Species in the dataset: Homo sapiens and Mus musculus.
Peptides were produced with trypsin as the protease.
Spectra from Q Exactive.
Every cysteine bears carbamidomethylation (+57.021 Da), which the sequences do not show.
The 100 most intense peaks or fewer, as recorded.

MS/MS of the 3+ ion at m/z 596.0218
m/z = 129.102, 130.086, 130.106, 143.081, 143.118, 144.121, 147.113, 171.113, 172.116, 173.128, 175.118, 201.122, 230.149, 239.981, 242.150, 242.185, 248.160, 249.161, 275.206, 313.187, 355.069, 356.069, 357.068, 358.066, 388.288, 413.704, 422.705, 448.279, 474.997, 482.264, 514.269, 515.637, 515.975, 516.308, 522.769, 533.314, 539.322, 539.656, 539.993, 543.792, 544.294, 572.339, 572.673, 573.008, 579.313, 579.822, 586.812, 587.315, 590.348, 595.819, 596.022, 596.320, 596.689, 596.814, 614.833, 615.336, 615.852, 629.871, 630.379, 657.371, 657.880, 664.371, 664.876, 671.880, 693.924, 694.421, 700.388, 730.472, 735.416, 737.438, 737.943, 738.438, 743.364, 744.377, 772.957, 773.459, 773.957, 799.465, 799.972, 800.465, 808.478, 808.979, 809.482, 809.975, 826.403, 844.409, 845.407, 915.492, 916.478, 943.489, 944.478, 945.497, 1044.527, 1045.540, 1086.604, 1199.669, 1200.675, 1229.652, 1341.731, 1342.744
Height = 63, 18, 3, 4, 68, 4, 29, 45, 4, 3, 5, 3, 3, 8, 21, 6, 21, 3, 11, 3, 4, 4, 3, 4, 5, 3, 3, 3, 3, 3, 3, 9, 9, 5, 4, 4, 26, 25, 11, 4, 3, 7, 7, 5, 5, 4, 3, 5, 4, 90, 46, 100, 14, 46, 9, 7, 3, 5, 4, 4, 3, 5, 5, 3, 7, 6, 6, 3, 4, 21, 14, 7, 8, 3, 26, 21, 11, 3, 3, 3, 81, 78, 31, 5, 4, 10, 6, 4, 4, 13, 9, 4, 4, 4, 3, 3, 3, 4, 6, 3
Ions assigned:
147.113: y(1)
275.206: y(2)
388.288: y(3)
629.871: y(12) 2+
693.924: y(13) 2+
737.438: y(14) 2+
772.957: y(15) 2+
515.637: y(15) 3+
808.478: y(16) 2+
539.322: y(16) 3+
572.339: y(17) 3+
171.113: b(2)
242.150: b(3)
313.187: b(4)
664.371: b(14) 2+
129.102: y(1)-H2O
130.086: y(1)-NH3
799.465: y(16)-H2O 2+
143.118: a(2)
590.348: p-NH3 3+
596.022: p 3+
143.081: int(AA)
173.128: int(SL-CO)
201.122: int(SL)
242.185: int(LK)
130.106: y(1)-H2O isotope
144.121: a(2) isotope
172.116: b(2) isotope
515.975: y(15) 3+ isotope
516.308: y(15) 3+ 2nd isotope
539.656: y(16) 3+ isotope
539.993: y(16) 3+ 2nd isotope
572.673: y(17) 3+ isotope
573.008: y(17) 3+ 2nd isotope
664.876: b(14) 2+ isotope
694.421: y(13) 2+ isotope
737.943: y(14) 2+ isotope
738.438: y(14) 2+ 2nd isotope
773.459: y(15) 2+ isotope
773.957: y(15) 2+ 2nd isotope
799.972: y(16)-H2O 2+ isotope
808.979: y(16) 2+ isotope
809.482: y(16) 2+ 2nd isotope
Call: AVAASKERSGVSLAALKK (confidence 0.99)
Elemental formula: C77H140N24O24 | Mass error: -2.0 ppm | Explained intensity: 60% | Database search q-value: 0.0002 | Observed mass: 1785.044 Da | Order not fixed by the main ion series: E7-A14